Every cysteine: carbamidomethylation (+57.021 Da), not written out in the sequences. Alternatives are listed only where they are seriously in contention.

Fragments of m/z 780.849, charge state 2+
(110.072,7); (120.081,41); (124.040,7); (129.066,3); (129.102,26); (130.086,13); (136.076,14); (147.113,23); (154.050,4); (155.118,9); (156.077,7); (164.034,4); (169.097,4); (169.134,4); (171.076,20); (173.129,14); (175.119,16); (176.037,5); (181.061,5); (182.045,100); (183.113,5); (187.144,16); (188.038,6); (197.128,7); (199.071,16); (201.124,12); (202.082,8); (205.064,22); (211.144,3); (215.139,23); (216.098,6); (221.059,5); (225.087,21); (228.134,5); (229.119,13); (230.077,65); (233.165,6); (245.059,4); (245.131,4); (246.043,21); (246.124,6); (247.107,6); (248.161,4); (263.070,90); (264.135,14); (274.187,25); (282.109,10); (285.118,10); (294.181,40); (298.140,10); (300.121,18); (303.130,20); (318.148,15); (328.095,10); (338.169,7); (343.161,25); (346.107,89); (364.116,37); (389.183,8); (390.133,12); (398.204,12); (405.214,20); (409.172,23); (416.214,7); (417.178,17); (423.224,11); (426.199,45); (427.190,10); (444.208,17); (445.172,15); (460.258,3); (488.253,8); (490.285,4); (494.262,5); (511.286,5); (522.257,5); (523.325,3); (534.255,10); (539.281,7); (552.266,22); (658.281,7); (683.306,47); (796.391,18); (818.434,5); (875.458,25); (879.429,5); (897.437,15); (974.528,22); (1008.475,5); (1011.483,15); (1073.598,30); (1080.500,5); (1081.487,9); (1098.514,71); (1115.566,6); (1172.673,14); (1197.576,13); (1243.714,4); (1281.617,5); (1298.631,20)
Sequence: DM[+15.9949]TVSNTIMEEFK (99%)
PTMs: oxidation on M2
Chemical formula: C65H105N15O25S2
Share of listed intensity explained: 45%
Order not shown by the fragments: D1-M2
Marked peaks: y1 at 147.113 | y2 at 294.181 | y3 at 423.224 | y4 at 552.266 | y5 at 683.306 | y6 at 796.391 | y7 at 897.437 | y8 at 1011.483 | y9 at 1098.514 | y10 at 1197.576 | y11 at 1298.631 | b2 at 263.070 | b3 at 364.116 | y1-H2O at 129.102 | y1-NH3 at 130.086 | y3-H2O at 405.214 | y4-H2O at 534.255 | y7-H2O at 879.429 | y9-H2O at 1080.500 | y9-NH3 at 1081.487 | b2-CH4SO at 199.071 | b2-H2O at 245.059 | b3-CH4SO at 300.121 | b3-H2O at 346.107 | b4-H2O at 445.172 | int. SNT-H2O at 285.118 | int. SNT at 303.130 | int. MEE at 390.133 | int. SNTI at 416.214 | Imm-F at 120.081

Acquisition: Species listed for the study: Spodoptera frugiperda and Trichoplusia ni. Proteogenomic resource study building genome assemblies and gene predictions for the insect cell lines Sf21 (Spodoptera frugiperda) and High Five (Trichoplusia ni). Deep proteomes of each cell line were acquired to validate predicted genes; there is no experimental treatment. Experimental condition: strain: Sf21; material: cells; extract: tryptic peptides, high pH reversed-phase prefractionated; method: MaxQuant Andromeda peak list, HCD FTMS. Enzyme used for proteolysis: trypsin. Fragments with a clear isotope pattern were recalculated as singly charged ions.